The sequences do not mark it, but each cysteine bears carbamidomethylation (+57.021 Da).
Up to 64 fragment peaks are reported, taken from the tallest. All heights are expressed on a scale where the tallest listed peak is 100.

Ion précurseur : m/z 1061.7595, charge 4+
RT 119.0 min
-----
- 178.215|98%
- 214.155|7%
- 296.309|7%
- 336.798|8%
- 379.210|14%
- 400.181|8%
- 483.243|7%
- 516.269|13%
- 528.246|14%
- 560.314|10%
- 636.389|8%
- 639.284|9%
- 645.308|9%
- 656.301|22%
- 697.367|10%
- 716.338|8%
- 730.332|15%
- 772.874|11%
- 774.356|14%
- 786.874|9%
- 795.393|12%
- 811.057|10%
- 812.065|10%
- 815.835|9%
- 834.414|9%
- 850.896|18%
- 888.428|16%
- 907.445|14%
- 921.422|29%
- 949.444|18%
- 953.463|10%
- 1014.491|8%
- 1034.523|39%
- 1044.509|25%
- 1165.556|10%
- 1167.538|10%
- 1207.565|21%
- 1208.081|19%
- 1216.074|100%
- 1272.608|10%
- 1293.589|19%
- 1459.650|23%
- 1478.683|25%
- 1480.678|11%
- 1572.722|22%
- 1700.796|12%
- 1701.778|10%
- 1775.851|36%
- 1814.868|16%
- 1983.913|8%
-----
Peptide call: TPFITHPGYDTGN(deam)GIQLPGTSGQQPTVGQQMIFEEHGFR
Confidence in the match: leaning, 75%
Assignments:
m/z 379.210: y3
m/z 516.269: y4
m/z 645.308: y5
m/z 774.356: y6
m/z 921.422: y7
m/z 1034.523: y8
m/z 1165.556: y9
m/z 1293.589: y10
m/z 1478.683: y12
m/z 1775.851: y15
m/z 888.428: y15^2
m/z 1167.538: y21^2
m/z 1216.074: y22^2
m/z 811.057: y22^3
m/z 1272.608: y23^2
m/z 560.314: b5
m/z 697.367: b6
m/z 1014.491: b9
m/z 1459.650: b14
m/z 730.332: b14^2
m/z 1572.722: b15
m/z 786.874: b15^2
m/z 1700.796: b16
m/z 850.896: b16^2
m/z 907.445: b17^2
m/z 1207.565: y22-NH3^2
m/z 400.181: internal PGTSG
m/z 528.246: internal PGTSGQ

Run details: The sample originates from Macaca mulatta. Protein digestion was performed with trypsin. Recorded with HCD fragmentation (instrument: Orbitrap Fusion Lumos).